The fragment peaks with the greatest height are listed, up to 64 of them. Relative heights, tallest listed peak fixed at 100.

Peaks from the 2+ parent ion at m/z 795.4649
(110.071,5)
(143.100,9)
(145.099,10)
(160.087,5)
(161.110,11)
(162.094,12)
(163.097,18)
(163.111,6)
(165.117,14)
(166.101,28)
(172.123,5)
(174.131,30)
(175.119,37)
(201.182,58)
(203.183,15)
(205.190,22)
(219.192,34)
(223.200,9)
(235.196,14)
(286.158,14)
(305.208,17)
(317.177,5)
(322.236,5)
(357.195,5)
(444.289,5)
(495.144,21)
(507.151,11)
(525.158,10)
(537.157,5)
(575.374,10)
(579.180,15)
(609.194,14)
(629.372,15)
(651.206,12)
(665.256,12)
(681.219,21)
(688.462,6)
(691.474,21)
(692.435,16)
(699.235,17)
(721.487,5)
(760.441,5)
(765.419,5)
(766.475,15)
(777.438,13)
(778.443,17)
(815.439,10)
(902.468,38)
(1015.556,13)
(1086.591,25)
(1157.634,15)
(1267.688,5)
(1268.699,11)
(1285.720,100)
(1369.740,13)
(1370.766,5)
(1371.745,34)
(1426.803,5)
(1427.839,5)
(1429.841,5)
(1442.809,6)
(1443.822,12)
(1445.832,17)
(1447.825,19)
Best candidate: K[iTRAQ8plex]AAISGENAGLVR
How sure: 55%
Runners-up: [iTRAQ8plex]-KAAISGENAGLVR (prob. 40%)
Positional isomers that this scan does not fully resolve.
Protein: Inter-alpha-trypsin inhibitor heavy chain H1 (ITIH1, Q0VCM5)
Organism: Bos taurus
Observed mass: 1588.915 Da
Marked peaks (top candidate): y1 (175.119), y4 (444.289), b3 (575.374), y6 (629.372), b4 (688.462), y8 (815.439), y9 (902.468), y10 (1015.556), y11 (1086.591), y12 (1157.634)

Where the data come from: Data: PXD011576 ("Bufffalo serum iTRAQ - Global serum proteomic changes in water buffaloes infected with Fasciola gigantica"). The sample was sourced from Bos taurus. The sample: material: serum; extract: abundant protein depletion (ProteoMiner), tryptic peptides. Digestion enzyme: trypsin. Instrument and fragmentation method: LTQ Orbitrap, HCD.